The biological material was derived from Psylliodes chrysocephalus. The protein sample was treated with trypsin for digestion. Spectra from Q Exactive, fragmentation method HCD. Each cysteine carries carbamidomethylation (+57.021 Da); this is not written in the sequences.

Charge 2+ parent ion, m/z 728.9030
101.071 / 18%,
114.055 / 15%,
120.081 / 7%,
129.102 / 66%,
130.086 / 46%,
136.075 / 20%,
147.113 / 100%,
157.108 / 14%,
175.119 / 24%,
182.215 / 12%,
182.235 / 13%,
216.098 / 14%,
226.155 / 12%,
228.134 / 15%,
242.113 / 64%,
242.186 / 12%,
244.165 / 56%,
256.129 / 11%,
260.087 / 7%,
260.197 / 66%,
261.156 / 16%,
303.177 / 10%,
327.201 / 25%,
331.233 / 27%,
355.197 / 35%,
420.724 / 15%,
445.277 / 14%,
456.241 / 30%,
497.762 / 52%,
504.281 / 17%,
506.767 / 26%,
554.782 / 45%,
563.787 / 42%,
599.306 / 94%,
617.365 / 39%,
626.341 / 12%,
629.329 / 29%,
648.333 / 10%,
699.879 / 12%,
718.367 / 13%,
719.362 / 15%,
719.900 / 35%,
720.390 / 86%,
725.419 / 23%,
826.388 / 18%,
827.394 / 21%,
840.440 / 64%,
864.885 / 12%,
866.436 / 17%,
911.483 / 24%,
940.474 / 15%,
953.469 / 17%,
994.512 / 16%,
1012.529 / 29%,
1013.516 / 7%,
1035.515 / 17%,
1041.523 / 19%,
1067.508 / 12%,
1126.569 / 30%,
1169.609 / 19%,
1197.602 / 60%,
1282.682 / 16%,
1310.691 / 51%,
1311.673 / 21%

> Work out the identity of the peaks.
147.113 (y1), 599.306 (b11++), 720.390 (precursor-NH3++), 260.197 (y2), 129.102 (y1-H2O), 840.440 (b7), 1197.602 (b11), 497.762 (b9-H2O++), 1310.691 (b12), 130.086 (y1-NH3), 554.782 (b10-H2O++), 563.787 (b10++), 617.365 (y6), 719.900 (precursor-H2O++), 1126.569 (b10), 456.241 (b8++), 1012.529 (b9), 331.233 (y3), 506.767 (b9++), 911.483 (b8), 725.419 (b6), 1169.609 (a11), 101.071 (Imm-Q), 994.512 (b9-H2O), 1282.682 (y12-H2O), 420.724 (b7++), 216.098 (int. TN), 445.277 (y4), 242.186 (y2-H2O), 626.341 (b5)

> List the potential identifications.
RPQMLVDATNALK
ID confidence: very high, 99%

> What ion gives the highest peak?
mz=147.113; ion=y1; description=the last residue (K), charge 1+

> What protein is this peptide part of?
Uncharacterized protein (PSYICH_LOCUS4384, A0A9P0CR35), residues 1155 to 1167.

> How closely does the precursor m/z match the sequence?
Calc. m/z 728.9007, error +3.2 ppm.

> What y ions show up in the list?
y1, y2, y3, y4 and y6.